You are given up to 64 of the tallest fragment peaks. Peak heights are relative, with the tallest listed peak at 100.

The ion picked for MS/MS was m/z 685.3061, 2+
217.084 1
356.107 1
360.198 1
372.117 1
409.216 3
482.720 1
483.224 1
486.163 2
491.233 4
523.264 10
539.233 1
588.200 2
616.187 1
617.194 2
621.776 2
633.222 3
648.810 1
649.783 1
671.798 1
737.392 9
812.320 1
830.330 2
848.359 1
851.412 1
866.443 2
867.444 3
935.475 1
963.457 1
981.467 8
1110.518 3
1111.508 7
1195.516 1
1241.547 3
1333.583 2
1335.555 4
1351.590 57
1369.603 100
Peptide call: QMEDEK[hydroxyisobutyryl]NSFR 0.90
Chemical formula: C56H88N16O22S | Monoisotopic mass: 1368.5980 Da | Mass error: -0.2 ppm | Matched intensity: 63% | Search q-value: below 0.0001 | Protein: Myosin-9 (Myh9, Q8VDD5) | Residues: 1333-1342 | Precursor neutral mass: 1368.598 Da
Assigned peaks:
360.198	y5-H2O++
372.117	b3-NH3
409.216	y3
482.720	y7-NH3++
486.163	b4-H2O
491.233	y7++
523.264	y4
616.187	b5-NH3
633.222	b5
737.392	y5
830.330	b6-NH3
866.443	y6
963.457	y7-H2O
981.467	y7
1110.518	y8
1195.516	b9
1241.547	y9
1369.603	precursor

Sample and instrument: The sample originates from Mus musculus. Recorded for this sample: material: kidney. The peptides result from digestion with trypsin. These spectra were measured on timsTOF Pro. Peaks come from MaxQuant's processed lists, in which most multiply charged fragments are given as 1+.